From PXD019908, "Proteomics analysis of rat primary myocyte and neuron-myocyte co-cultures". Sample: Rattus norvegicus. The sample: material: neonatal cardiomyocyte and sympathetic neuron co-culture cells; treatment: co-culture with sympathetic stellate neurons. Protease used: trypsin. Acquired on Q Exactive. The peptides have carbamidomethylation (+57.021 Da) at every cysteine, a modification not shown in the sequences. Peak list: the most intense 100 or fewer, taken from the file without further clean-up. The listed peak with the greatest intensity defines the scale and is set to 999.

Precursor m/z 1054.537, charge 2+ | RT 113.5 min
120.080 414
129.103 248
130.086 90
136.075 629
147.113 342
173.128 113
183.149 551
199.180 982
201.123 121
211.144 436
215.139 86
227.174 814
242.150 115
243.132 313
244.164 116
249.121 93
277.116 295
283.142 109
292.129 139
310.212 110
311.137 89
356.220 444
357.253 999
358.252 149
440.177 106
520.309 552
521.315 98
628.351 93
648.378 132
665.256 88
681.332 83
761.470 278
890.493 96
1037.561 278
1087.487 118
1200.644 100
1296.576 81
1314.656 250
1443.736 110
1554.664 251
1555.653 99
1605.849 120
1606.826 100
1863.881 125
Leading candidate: LLEFYQNYFEIQYPLK - almost certain
Modified residues: none; Explained intensity: 79%; Cleavages seen: 11 of 15; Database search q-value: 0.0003; Protein match: Leucyl-cystinyl aminopeptidase (Lnpep, P97629); Taxon: Rattus norvegicus; Precursor neutral mass: 2107.059 Da
Identified fragments: immonium F = 120.080, y1-H2O = 129.103, y1-NH3 = 130.086, immonium Y = 136.075, y1 = 147.113, int PL-CO = 183.149, a2 = 199.180, int PL = 211.144, int LE-CO = 215.139, b2 = 227.174, int IQ = 242.150, int LE = 243.132, int YQ = 292.129, b3 = 356.220, y3 = 357.253, y3+i = 358.252, y4 = 520.309, y4+i = 521.315, y5 = 648.378, y6 = 761.470, y7 = 890.493, y8 = 1037.561, y9 = 1200.644, y10 = 1314.656, y14-H2O = 1863.881